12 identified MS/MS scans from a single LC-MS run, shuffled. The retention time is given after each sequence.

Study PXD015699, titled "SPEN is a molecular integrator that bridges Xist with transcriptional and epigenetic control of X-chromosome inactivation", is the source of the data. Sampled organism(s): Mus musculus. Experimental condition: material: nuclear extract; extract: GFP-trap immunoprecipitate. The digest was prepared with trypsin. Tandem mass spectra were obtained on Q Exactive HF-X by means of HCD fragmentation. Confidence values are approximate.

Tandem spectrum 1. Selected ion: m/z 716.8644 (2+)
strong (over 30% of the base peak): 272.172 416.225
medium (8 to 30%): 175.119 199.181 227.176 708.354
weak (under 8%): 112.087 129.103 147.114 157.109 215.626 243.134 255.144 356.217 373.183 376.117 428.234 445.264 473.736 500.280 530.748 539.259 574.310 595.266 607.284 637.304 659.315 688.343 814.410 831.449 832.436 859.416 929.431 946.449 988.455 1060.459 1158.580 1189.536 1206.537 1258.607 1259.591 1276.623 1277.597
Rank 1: ILEMDKEENRR
Chance of being right: 99%
Identified fragments: immonium R-17 (112.09), y1-18 (157.11), y1 (175.12), a2 (199.18), b2 (227.18), int. LE (243.13), b3 (356.22), int. EMD (376.12), y6^2 (416.23), y3-17 (428.23), y3 (445.26), y7^2 (473.74), y8-17^2 (530.75), y8^2 (539.26), y4 (574.31), y9-17^2 (595.27), precursor-17^2 (708.35), y6-17 (814.41), y6 (831.45), b7 (859.42), y7-17 (929.43), b8 (988.46), y9-17 (1189.54), y9 (1206.54), b10 (1258.61)
Elution time: 24.3 minutes

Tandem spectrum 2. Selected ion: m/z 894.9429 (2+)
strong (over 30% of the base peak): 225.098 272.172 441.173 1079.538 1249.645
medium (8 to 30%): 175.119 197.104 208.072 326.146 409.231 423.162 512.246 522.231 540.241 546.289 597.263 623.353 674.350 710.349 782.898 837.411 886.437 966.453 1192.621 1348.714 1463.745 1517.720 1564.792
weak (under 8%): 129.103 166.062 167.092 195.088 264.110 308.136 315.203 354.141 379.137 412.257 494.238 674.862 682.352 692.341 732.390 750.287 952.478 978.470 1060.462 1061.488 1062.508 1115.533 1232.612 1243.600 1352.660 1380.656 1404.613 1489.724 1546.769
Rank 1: SHTDVGLLEYQHHPR
Chance of being right: 99%
Identified fragments: y1 (175.12), a2 (197.10), b2 (225.10), y2 (272.17), b3-18 (308.14), b3 (326.15), int. HTD (354.14), y3 (409.23), b4-18 (423.16), b4 (441.17), a5 (512.25), b5-18 (522.23), b5 (540.24), y4 (546.29), b6 (597.26), y5 (674.35), y11^2 (674.86), a7 (682.35), b7-18 (692.34), b7 (710.35), y13^2 (782.90), y6 (837.41), precursor-17^2 (886.44), b9 (952.48), y7 (966.45), y8-17 (1062.51), y8 (1079.54), b10 (1115.53), y9 (1192.62), y10-17 (1232.61), b11 (1243.60), y10 (1249.65), y11 (1348.71), a12 (1352.66), b12 (1380.66), y12 (1463.75), a13 (1489.72), b13 (1517.72), y13-18 (1546.77), y13 (1564.79)
Elution time: 28.7 minutes

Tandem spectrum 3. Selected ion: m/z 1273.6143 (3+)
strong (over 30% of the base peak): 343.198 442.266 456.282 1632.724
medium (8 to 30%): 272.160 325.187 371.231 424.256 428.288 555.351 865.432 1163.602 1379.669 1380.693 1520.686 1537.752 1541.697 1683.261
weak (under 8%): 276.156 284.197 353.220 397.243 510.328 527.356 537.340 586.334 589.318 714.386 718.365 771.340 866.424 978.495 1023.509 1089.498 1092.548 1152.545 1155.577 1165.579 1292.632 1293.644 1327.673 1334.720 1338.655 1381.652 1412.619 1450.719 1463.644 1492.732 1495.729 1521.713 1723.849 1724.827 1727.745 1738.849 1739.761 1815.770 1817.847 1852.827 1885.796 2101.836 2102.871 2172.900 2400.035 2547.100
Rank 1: AISALVPQGGPVLCRDEMEEWSASEANLFEEALEK
Chance of being right: 99%
Identified fragments: b3 (272.16), y2 (276.16), int. ALV (284.20), b4-18 (325.19), b4 (343.20), y3-18 (371.23), a5 (428.29), y4-18 (442.27), b5 (456.28), a6 (527.36), b6-18 (537.34), b6 (555.35), y5 (589.32), y6 (718.37), y7 (865.43), y8 (978.50), y9 (1092.55), y10 (1163.60), y11 (1292.63), y11 M+1 (1293.64), y12 (1379.67), y13 (1450.72), y14-17 (1520.69), y14 (1537.75), y29^2 (1632.72), y15 (1723.85), y31^2 (1738.85), y33^2 (1817.85), y16 (1852.83)
Elution time: 102.4 minutes

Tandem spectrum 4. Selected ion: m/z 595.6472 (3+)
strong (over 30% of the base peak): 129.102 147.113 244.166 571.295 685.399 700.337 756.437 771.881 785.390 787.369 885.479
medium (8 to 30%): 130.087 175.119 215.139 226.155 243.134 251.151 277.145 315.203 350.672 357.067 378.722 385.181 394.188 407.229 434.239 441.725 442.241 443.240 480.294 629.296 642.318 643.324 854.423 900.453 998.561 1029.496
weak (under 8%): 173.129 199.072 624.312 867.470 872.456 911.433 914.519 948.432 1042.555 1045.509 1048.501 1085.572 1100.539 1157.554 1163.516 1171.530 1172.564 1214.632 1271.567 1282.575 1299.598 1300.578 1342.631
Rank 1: RAAGSQESLEAGNAKAPK
Chance of being right: 99%
Identified fragments: y1-18 (129.10), y1-17 (130.09), y1 (147.11), int. LE-28 (215.14), y2-18 (226.16), int. LE (243.13), y2 (244.17), b6-18^2 (277.15), y3 (315.20), b7^2 (350.67), y8^2 (378.72), b8-18^2 (385.18), b8^2 (394.19), y9-18^2 (434.24), b9-18^2 (441.73), b5 (443.24), b6 (571.30), y7 (685.40), b7 (700.34), y8 (756.44), b8 (787.37), y9-18 (867.47), a9 (872.46), y9 (885.48), b9 (900.45), y10 (998.56), b10 (1029.50), b11 (1100.54), b12 (1157.55), y12 (1214.63), b14 (1342.63)
Elution time: 21.2 minutes

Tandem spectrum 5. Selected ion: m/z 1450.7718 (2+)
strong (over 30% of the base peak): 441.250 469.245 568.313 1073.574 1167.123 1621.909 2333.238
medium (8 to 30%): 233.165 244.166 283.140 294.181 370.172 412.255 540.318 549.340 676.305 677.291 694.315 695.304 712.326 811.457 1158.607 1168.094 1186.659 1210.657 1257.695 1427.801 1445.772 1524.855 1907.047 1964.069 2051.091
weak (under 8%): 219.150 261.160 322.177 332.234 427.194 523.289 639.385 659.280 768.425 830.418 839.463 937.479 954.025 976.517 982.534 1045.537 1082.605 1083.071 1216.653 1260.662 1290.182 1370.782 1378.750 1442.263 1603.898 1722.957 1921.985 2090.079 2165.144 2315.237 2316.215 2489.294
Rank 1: [Gln->pyro-Glu]-QPLFVPANSGPSTPPGLALPHAEVQPAPK
Chance of being right: 99%
Identified fragments: int. LF-28 (233.17), y2 (244.17), int. LF (261.16), int. PAN (283.14), a3 (294.18), b3 (322.18), int. PANS (370.17), y4 (412.26), int. PANSG (427.19), a4 (441.25), b4 (469.25), y5-17 (523.29), y5 (540.32), int. PPGLAL (549.34), b5 (568.31), y6 (639.39), y7 (768.43), y16^2 (811.46), y8 (839.46), b9 (937.48), y19^2 (954.03), y9 (976.52), y20^2 (982.53), y10 (1073.57), y22^2 (1083.07), y24-17^2 (1158.61), y24^2 (1167.12), y11 (1186.66), y25^2 (1216.65), y12 (1257.70), y26^2 (1290.18), y13 (1370.78), y14 (1427.80), precursor-17^2 (1442.26), y15 (1524.86), y16-18 (1603.90), y16 (1621.91), y17 (1722.96), y19 (1907.05), y20 (1964.07), y21 (2051.09), y22 (2165.14), y24-17 (2316.22), y24 (2333.24), b25 (2489.29)
Elution time: 86.1 minutes

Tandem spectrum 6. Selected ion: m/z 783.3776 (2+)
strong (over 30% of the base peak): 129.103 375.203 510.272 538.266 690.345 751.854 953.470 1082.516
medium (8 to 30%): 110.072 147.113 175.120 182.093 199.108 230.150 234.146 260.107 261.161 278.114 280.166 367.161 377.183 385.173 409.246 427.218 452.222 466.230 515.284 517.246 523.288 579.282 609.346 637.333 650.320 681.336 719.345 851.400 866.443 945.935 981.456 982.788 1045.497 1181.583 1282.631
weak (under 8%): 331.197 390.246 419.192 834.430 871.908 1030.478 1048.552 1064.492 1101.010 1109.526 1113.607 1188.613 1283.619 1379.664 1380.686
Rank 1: ADPTVESEEAFKSR
Chance of being right: 99%
Identified fragments: y1 (175.12), b4-18 (367.16), b4 (385.17), y3 (390.25), int. PTVE (427.22), b5-18 (466.23), y12-18^2 (681.34), y12^2 (690.35), y7 (866.44), y8 (953.47), y9 (1082.52), y10 (1181.58), y11 (1282.63)
Elution time: 35.7 minutes

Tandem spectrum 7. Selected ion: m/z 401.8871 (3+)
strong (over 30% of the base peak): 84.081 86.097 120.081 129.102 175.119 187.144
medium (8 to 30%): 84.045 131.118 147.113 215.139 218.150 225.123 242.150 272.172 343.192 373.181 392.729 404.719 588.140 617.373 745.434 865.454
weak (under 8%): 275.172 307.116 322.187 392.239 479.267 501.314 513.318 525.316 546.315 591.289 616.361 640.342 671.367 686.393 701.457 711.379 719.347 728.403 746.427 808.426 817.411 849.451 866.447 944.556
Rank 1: LQPGPADHIGAK
Chance of being right: 99%
Identified fragments: immonium Q-17 (84.05), immonium K-17 (84.08), immonium L/I (86.10), y1-18 (129.10), y1 (147.11), y2 (218.15), b2-17 (225.12), b2 (242.15), y3 (275.17), y8^2 (404.72), y5 (525.32), int. PADHIG (591.29), y6 (640.34), y7 (711.38), y8 (808.43), y9 (865.45)
Elution time: 26.7 minutes

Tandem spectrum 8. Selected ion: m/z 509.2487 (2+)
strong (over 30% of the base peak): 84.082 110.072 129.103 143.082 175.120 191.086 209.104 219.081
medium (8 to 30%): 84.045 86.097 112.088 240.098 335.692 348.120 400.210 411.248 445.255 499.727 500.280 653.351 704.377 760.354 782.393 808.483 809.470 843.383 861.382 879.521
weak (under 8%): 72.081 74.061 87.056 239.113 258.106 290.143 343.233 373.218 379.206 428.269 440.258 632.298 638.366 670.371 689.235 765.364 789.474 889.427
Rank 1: SMEQNPRR
Chance of being right: 85%
Identified fragments: immonium E-18 (84.05), immonium N (87.06), immonium R-17 (112.09), y1 (175.12), a2 (191.09), b2 (219.08), y5^2 (335.69), b3 (348.12), y6^2 (400.21), y3-17 (411.25), y3 (428.27), y5-17 (653.35), y5 (670.37), y6-17 (782.39), b7 (843.38)
Elution time: 15.6 minutes

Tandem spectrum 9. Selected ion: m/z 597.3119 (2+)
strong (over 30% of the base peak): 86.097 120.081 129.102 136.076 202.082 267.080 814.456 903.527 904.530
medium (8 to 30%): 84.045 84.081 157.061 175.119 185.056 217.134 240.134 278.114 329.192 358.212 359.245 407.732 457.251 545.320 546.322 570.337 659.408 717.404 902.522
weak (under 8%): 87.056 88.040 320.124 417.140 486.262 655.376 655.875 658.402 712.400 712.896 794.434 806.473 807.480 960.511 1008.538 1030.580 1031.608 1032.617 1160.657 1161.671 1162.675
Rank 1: YCLPFLQPGR
Chance of being right: 99%
Identified fragments: immonium Q-17 (84.05), immonium L/I (86.10), immonium F (120.08), immonium Y (136.08), y1 (175.12), b2 (267.08), y3 (329.19), int. LPF (358.21), y7^2 (407.73), y4 (457.25), y5 (570.34), y6 (717.40), y7 (814.46)
Elution time: 73.6 minutes

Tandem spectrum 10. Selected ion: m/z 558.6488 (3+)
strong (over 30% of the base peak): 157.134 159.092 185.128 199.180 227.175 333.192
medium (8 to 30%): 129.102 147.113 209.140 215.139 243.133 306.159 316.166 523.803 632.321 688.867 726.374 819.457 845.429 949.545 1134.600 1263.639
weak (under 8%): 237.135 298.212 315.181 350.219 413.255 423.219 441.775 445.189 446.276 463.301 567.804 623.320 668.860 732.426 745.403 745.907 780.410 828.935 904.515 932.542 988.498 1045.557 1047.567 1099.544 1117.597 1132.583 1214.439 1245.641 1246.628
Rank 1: AILLESDLSTENKLK
Chance of being right: 99%
Identified fragments: y1-18 (129.10), y1 (147.11), a2 (157.13), b2 (185.13), b3 (298.21), y10^2 (567.80), y11-18^2 (623.32), y11^2 (632.32), y12^2 (688.87), y6 (732.43), y13^2 (745.40), y13^2 M+1 (745.91), y7 (819.46), y8 (932.54), y9 (1047.57), y10 (1134.60), y11-18 (1245.64), y11 (1263.64)
Elution time: 52.7 minutes

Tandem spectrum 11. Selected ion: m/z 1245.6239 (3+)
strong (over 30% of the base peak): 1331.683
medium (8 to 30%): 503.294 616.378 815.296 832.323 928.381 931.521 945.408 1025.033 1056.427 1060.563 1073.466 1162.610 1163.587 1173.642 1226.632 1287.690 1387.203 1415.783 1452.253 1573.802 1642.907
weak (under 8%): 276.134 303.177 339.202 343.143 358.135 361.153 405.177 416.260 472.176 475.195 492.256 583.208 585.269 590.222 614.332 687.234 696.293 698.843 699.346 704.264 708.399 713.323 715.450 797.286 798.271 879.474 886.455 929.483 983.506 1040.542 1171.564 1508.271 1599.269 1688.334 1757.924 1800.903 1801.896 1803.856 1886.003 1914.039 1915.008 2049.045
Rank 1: MTQNDNQLQPIQFQYQDNIKNLESEVLSLQR
Chance of being right: 99%
Identified fragments: int. QF (276.13), y2 (303.18), int. LQP (339.20), b3-18 (343.14), int. QND (358.14), b3 (361.15), y3 (416.26), int. QNDN (472.18), b4 (475.20), y4 (503.29), b5 (590.22), int. PIQFQ (614.33), y5 (616.38), b6-17 (687.23), b6 (704.26), y12^2 (708.40), y6 (715.45), b7-17 (815.30), b7 (832.32), y15^2 (879.47), b8-17 (928.38), y8 (931.52), b8 (945.41), y17^2 (1025.03), b9-17 (1056.43), y9 (1060.56), b9 (1073.47), y19^2 (1162.61), y10 (1173.64), y20^2 (1226.63), y11 (1287.69), y22^2 (1331.68), y23-17^2 (1387.20), y12 (1415.78), y24^2 (1452.25), y14 (1642.91), y15 (1757.92), y16 (1886.00), y17 (2049.05)
Elution time: 92.4 minutes

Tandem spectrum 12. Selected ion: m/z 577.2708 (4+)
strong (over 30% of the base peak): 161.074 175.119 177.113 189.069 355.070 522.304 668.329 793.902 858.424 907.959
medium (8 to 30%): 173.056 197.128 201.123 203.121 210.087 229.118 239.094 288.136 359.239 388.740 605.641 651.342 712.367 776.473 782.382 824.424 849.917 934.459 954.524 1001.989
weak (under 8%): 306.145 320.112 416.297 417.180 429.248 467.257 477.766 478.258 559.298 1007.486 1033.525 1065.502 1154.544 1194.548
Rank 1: DGMGMVEYLRKEDMEYALR
Chance of being right: 99%
Identified fragments: int. GM-28 (161.07), b2 (173.06), y1 (175.12), int. GM (189.07), int. VE-28 (201.12), int. VE (229.12), int. GMV (288.14), int. MGM (320.11), y3 (359.24), int. GMVE (417.18), y4 (522.30), y14^3 (605.64), y5 (651.34), y16^3 (668.33), y11^2 (712.37), y6 (782.38), y12^2 (793.90), y13-17^2 (849.92), y13^2 (858.42), y14^2 (907.96), y16^2 (1001.99), y9 (1154.54)
Elution time: 71.1 minutes